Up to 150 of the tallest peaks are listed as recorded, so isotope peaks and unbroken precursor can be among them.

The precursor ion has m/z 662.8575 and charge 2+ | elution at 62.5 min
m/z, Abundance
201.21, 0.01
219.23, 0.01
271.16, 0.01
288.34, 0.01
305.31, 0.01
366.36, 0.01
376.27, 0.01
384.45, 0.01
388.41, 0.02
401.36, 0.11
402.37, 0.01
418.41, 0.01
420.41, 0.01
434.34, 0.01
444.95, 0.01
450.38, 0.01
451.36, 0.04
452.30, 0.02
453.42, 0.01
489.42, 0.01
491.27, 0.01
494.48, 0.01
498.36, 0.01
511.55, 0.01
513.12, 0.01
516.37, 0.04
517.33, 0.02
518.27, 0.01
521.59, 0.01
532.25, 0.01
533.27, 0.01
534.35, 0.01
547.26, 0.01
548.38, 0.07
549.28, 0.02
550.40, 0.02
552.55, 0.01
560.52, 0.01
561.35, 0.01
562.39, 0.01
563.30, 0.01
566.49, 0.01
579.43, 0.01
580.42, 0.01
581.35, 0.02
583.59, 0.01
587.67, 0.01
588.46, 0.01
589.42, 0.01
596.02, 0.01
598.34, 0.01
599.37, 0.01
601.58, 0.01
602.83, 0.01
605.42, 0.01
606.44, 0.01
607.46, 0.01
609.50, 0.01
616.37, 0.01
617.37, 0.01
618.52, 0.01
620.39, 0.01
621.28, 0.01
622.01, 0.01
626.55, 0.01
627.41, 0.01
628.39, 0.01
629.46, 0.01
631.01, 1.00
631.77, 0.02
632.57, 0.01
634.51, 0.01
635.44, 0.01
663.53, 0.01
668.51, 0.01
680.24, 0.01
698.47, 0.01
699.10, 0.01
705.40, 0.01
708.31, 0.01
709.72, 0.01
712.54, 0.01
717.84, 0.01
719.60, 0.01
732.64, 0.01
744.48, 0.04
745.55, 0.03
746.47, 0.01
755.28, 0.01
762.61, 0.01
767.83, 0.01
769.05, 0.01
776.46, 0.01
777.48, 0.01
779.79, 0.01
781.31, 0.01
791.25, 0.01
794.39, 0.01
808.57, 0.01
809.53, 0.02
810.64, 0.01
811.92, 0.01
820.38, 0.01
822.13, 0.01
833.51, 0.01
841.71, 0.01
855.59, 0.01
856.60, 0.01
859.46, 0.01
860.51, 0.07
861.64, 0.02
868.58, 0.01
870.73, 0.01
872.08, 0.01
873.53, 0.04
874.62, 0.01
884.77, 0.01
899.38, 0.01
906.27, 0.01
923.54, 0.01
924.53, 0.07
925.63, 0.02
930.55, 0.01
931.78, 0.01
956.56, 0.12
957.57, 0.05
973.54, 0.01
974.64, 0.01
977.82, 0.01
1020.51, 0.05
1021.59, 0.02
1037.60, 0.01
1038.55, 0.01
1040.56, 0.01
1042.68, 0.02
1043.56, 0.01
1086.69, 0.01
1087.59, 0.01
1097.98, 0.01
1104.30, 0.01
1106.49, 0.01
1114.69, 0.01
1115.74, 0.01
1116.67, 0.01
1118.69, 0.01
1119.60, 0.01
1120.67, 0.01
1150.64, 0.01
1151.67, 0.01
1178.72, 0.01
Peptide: [iTRAQ8plex]-M[Oxidation]EVEDLLR
Estimated probability: 0.90
PTMs: an iTRAQ 8-plex tag on the N-terminus and oxidation on M1 | Formula: C49[13C]7H97N14[15N]O19S | Matched intensity: 15% | Protein: Chromodomain-helicase-DNA-binding protein 6 (Chd6, D3ZA12)
Marked peaks: 401.36: y3 | 516.37: y4 | 744.48: y6 | 873.53: y7 | 452.30: b1 | 924.53: b5 | 1020.51: b6-NH3 | 402.37: y3 13C | 453.42: b1 13C | 874.62: y7 13C | 925.63: b5 13C | 1021.59: b6-NH3 13C

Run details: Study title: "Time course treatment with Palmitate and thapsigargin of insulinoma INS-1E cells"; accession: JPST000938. Taxon: Rattus rattus. Conditions of this sample: material: INS-1E insulinoma cells; strain: INS-1E. Digest: trypsin. Which instrument and fragmentation? LTQ Orbitrap Velos and CID. Fragment m/z values are accurate only to about 0.5.